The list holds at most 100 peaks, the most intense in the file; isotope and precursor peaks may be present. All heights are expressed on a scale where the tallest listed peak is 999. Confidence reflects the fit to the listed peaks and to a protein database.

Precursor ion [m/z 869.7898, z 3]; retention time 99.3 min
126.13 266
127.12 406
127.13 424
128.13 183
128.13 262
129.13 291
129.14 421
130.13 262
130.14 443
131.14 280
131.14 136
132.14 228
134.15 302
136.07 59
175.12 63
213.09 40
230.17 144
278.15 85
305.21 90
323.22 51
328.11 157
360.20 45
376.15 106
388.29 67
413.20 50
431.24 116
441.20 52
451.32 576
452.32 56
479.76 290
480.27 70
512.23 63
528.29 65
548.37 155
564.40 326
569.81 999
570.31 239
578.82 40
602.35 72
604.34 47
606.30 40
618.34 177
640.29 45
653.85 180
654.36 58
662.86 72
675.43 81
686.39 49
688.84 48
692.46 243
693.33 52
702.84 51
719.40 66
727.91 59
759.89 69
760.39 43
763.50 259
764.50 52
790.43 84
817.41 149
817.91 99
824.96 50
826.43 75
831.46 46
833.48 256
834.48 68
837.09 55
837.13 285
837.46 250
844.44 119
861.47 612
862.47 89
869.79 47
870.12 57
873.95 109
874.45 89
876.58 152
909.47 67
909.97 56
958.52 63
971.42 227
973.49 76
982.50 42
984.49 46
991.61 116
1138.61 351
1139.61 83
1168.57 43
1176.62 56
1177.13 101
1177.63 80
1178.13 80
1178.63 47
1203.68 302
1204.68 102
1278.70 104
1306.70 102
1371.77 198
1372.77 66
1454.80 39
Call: [TMTpro]-REEAAPPT[Phospho]PAPDDLAQLK[TMTpro]
Conf.: near certain, 99%
Mods: a TMTpro tag on the N-terminus, phosphorylation on T8 and a TMTpro tag on K18
Bonds covered: 13 of 17
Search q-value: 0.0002
Neutral mass: 2606.348 Da
Assignments:
126.13  tag reporter
127.12  tag reporter
127.13  tag reporter
128.13  tag reporter
128.13  tag reporter
129.13  tag reporter
129.14  tag reporter
130.13  tag reporter
130.14  tag reporter
131.14  tag reporter
131.14  tag reporter
132.14  tag reporter
134.15  tag reporter
213.09  PD internal
305.21  whole tag
328.11  PDD internal
360.20  b3++
431.24  b5++
441.20  PDDL internal
451.32  y1
452.32  y1 isotope
479.76  b6++
480.27  b6++ isotope
512.23  PDDLA internal
528.29  b7++
564.40  y2
569.81  b8-H3PO4++
570.31  b8-H3PO4++ isotope
602.35  y8++
618.34  b9-H3PO4++
640.29  PDDLAQ internal
653.85  b10-H3PO4++
654.36  b10-H3PO4++ isotope
675.43  y3-NH3
686.39  y10++
692.46  y3
702.84  b10++
719.40  b3
727.91  y11-H3PO4++
759.89  b12-H3PO4++
760.39  b12-H3PO4++ isotope
763.50  y4
764.50  y4 isotope
790.43  b4
817.41  b13-H3PO4++
817.91  b13-H3PO4++ isotope
824.96  y13-H3PO4++
833.48  a5
834.48  a5 isotope
837.13  parent-H3PO4+++
837.46  parent-H3PO4+++ isotope
844.44  b5-NH3
861.47  b5
862.47  b5 isotope
869.79  parent+++
870.12  parent+++ isotope
873.95  y13++
874.45  y13++ isotope
876.58  y5
909.47  y14++
909.97  y14++ isotope
958.52  b6
973.49  b16-H3PO4++
991.61  y6
1138.61  b8-H3PO4
1139.61  b8-H3PO4 isotope
1203.68  y8
1204.68  y8 isotope
1306.70  b10-H3PO4
1371.77  y10
1372.77  y10 isotope
1454.80  y11-H3PO4

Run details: Conditions of this sample: fraction: 5. Enzyme used for proteolysis: trypsin. Tandem mass spectra were obtained by HCD.